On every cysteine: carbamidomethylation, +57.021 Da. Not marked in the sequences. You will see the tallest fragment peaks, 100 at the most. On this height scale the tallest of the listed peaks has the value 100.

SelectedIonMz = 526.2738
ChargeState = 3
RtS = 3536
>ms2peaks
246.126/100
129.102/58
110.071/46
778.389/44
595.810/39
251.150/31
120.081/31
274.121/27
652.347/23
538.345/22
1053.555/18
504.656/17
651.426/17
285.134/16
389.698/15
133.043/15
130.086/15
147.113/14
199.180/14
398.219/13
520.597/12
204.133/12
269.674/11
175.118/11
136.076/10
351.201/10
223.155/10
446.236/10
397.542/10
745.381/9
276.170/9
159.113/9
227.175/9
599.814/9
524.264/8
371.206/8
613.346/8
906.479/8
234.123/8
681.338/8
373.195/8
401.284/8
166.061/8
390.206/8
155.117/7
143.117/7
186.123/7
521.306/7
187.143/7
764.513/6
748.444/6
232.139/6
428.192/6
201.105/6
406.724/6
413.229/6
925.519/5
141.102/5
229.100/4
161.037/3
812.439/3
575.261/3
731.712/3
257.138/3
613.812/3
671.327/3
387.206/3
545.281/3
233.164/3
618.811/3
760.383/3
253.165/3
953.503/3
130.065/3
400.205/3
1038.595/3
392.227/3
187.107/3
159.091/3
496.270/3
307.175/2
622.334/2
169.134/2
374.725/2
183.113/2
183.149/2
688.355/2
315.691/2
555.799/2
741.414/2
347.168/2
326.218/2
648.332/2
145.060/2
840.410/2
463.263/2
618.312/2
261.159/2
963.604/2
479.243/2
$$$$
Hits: {"CILHFKPCGLFGK": "99%"}
PTMs: only the fixed ones
Molecular formula: C73H113N19O16S2
Monoisotopic mass: 1575.8054 Da
Share of listed intensity explained: 67%
Cleavages seen: 10 of 12
Precursor neutral mass: 1575.800 Da
Marked peaks:
110.071  immonium H
120.081  immonium F
129.102  y1-H2O
130.086  y1-NH3
133.043  a1
147.113  y1
186.123  y2-H2O
187.107  y2-NH3
199.180  int IL-CO
204.133  y2
223.155  int LH-CO
227.175  int IL
246.126  a2
251.150  int LH
257.138  int HF-CO
261.159  y5²⁺
274.121  b2
276.170  int FK
285.134  int HF
351.201  y3
387.206  b3
389.698  y7²⁺
397.542  y10³⁺
398.219  int LHF
413.229  int HFK
428.192  int PCGL
496.270  a4
520.597  precursor-NH3³⁺
521.306  y5
524.264  b4
575.261  int PCGLF
595.810  y10²⁺
613.812  b10²⁺
652.347  y11²⁺
671.327  b5
681.338  y6
778.389  y7
906.479  y8
1053.555  y9

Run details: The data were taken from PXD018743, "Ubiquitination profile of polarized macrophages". The sample was taken from Mus musculus. The sample: material: macrophages; treatment: interleukin-4; extract: K-ε-GG ubiquitin remnant peptide enrichment. Enzyme: trypsin. The mass spectrometer used was Q Exactive, with HCD as the fragmentation method.